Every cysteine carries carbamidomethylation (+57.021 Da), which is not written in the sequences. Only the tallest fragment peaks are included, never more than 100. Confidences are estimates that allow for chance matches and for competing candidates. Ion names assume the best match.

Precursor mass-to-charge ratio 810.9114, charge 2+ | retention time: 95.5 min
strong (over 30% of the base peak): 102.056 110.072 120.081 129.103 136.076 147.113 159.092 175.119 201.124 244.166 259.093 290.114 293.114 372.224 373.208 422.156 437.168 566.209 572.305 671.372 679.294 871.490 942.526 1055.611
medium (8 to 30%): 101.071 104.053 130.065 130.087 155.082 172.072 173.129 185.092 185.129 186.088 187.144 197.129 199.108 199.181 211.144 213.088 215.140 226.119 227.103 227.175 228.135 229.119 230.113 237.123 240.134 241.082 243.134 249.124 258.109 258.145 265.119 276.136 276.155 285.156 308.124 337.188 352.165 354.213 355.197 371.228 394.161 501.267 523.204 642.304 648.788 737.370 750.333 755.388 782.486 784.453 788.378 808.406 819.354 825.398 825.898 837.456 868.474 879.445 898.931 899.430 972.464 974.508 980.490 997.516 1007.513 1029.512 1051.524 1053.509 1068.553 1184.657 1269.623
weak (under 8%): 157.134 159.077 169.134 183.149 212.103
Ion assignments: 136.08 imm(Y) | 566.21 b_4 | 942.53 y_9 | 244.17 y_2 | 129.10 y_1-H2O | 437.17 b_3 | 147.11 y_1 | 679.29 b_5 | 871.49 y_8 | 572.31 y_5 | 671.37 y_6 | 422.16 int. YEE | 290.11 b_2-H2O | 1055.61 y_10 | 372.22 y_3 | 102.06 imm(E) | 101.07 imm(Q) | 130.09 y_1-NH3 | 355.20 y_3-NH3 | 750.33 b_6 | 1184.66 y_11 | 784.45 y_7 | 354.21 y_3-H2O | 308.12 b_2 | 501.27 y_4 | 819.35 b_7-H2O | 371.23 int. ASLV
Likeliest peptide: (carb)-TYEEIASLVAEQPK
Confidence: 0.99
Molecular formula: C71H113N17O26
Share of listed intensity explained: 46%
Bond coverage: 12 of 13
Protein's organism: Homo sapiens
Observed mass: 1619.808 Da
Residues the ladder does not order: T1-Y2

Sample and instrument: Material from Homo sapiens was analysed. Sample details: material: bladder tissue; method: LC-MS/MS, Q Exactive HF. Proteolysis was carried out with trypsin. The method of fragmentation was HCD.